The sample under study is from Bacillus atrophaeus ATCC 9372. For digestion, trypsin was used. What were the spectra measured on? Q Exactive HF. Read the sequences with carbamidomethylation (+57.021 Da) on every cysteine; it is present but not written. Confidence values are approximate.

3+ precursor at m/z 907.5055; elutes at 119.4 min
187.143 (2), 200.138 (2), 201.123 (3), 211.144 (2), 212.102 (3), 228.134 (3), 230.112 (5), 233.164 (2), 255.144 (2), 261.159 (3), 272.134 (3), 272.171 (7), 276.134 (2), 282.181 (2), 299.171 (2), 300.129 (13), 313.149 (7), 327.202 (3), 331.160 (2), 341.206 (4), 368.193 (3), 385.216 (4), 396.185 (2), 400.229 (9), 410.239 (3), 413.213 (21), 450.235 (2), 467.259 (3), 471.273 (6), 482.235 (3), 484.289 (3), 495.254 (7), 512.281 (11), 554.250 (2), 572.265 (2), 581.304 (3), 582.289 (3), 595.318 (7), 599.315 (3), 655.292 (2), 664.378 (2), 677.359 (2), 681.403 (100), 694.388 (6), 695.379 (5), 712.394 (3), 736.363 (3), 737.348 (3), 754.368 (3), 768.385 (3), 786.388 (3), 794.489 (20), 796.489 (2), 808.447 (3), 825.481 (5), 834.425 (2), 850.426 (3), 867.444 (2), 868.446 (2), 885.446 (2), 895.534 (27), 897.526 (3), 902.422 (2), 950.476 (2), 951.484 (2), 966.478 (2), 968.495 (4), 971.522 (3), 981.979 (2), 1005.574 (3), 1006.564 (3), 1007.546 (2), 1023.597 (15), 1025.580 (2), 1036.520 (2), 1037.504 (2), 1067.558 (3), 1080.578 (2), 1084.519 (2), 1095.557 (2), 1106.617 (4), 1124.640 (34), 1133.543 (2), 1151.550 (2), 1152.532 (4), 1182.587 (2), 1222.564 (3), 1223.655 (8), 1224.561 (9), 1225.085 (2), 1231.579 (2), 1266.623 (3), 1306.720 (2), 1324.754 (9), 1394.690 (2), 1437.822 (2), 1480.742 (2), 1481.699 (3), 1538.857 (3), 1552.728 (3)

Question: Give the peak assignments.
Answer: [(681.403, "y7"), (1124.640, "y11"), (895.534, "y9"), (413.213, "b4"), (794.489, "y8"), (1023.597, "y10"), (300.129, "b3"), (512.281, "b5"), (1324.754, "y13"), (400.229, "y4"), (495.254, "b5-NH3"), (272.171, "y2"), (313.149, "internal TQT-H2O"), (694.388, "b7-H2O"), (230.112, "internal TQ"), (825.481, "b8"), (385.216, "a4"), (341.206, "y7++"), (272.134, "a3"), (1006.564, "y10-NH3"), (228.134, "internal NL"), (712.394, "b7"), (808.447, "b8-NH3"), (327.202, "internal NLV"), (212.102, "internal TQ-H2O"), (1266.623, "b12-NH3"), (582.289, "b6-NH3"), (599.315, "b6"), (410.239, "internal PLAGA"), (484.289, "a5"), (1005.574, "y10-H2O"), (201.123, "internal SI"), (581.304, "b6-H2O"), (211.144, "internal IP"), (255.144, "y2-NH3"), (396.185, "b4-NH3"), (200.138, "internal NL-CO"), (664.378, "y7-NH3"), (331.160, "internal TQT"), (299.171, "internal ANL"), (282.181, "internal PLA")]

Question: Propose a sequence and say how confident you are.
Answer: NANLVSIINNETLTVTQTIPLAGAPR
How sure: 0.99
Alternatives: none